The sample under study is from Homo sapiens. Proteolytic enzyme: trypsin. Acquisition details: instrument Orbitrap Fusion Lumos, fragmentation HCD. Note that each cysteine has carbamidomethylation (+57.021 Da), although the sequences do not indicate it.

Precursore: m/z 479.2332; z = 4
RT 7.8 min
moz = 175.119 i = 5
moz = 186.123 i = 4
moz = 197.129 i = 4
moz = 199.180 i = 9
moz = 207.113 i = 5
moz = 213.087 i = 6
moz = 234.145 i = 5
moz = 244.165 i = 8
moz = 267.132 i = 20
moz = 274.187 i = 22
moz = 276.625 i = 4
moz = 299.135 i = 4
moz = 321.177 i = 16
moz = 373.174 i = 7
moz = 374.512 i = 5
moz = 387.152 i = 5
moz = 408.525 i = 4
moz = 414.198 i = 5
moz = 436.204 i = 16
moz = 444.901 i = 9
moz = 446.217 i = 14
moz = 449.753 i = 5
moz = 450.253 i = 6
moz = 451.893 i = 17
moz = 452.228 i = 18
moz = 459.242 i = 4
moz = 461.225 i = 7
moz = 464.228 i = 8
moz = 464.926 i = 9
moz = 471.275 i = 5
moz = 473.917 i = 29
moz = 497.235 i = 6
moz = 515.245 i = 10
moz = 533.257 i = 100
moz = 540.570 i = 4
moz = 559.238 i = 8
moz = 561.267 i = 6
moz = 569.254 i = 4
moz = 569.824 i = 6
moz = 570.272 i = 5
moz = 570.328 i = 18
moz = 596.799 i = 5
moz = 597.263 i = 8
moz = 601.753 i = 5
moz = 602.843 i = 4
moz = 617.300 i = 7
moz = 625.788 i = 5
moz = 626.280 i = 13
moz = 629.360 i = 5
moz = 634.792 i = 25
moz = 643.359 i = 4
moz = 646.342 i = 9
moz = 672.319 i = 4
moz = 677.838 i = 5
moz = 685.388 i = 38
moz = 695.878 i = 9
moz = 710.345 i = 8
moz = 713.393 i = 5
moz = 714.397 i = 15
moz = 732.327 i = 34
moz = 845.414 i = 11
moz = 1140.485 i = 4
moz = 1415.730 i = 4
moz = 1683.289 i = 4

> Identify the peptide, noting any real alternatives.
KEDSHIGKDEEIPDSSK [high, 99%]

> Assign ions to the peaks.
234.145: y(2); 267.132: y(5)++; 299.135: b(5)++; 321.177: y(3); 373.174: b(3); 387.152: internal PDSS; 436.204: y(4); 461.225: b(12)+++; 497.235: b(9)-NH3++; 515.245: y(5)-H2O; 533.257: y(5); 561.267: b(10)-H2O++; 570.272: b(10)++; 597.263: b(5); 625.788: b(11)-H2O++; 626.280: b(11)-NH3++; 634.792: b(11)++; 646.342: y(6); 710.345: b(6)

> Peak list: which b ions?
b3, b5, b6, b10, b11 and b12.